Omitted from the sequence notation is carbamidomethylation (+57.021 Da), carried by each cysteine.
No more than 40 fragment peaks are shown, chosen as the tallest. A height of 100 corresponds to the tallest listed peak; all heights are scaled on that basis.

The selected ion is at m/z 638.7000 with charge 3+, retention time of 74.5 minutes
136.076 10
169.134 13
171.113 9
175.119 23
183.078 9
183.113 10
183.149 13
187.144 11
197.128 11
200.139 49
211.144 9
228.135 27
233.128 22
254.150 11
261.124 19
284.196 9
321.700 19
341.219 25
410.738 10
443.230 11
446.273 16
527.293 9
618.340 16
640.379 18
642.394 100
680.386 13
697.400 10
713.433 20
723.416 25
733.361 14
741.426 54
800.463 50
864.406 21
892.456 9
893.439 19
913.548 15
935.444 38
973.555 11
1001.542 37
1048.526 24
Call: RQELLTPYLSAPVITGR 0.99
Formula: C86H144N24O25 | Calculated mass: 1913.0734 Da | Mass error: +2.5 ppm | Intensity explained: 56% | Protein match: HEAT repeat domain-containing protein (MXAN_7309, Q1CW01) | Protein positions: 732-748 | Protein's organism: Myxococcus xanthus | Measured neutral mass: 1913.078 Da | Residues whose order the peaks leave open: R1-L4, P7-Y8, P12-V13, I14-G16
Identified fragments:
136.076 10 immonium Y
169.134 13 internal PV-CO
171.113 9 ?
175.119 23 y_1
183.078 9 ?
183.113 10 ?
183.149 13 ?
187.144 11 ?
197.128 11 internal PV
200.139 49 ?
211.144 9 ?
228.135 27 ?
233.128 22 internal PY-CO
254.150 11 ?
261.124 19 internal PY
284.196 9 ?
321.700 19 y_6^2+
341.219 25 ?
410.738 10 b_7-H2O^2+
443.230 11 ?
446.273 16 y_4
527.293 9 b_4
618.340 16 ?
640.379 18 b_5
642.394 100 y_6
680.386 13 ?
697.400 10 ?
713.433 20 y_7
723.416 25 b_6-H2O
733.361 14 ?
741.426 54 b_6
800.463 50 y_8
864.406 21 ?
892.456 9 ?
893.439 19 ?
913.548 15 y_9
935.444 38 ?
973.555 11 ?
1001.542 37 b_8
1048.526 24 ?

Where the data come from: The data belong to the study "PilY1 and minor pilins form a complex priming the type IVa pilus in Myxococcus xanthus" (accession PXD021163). Sample organism: Myxococcus xanthus DK 1622. The sample: strain: DK1622 derivative. The sample was digested using trypsin. Spectra from Q Exactive.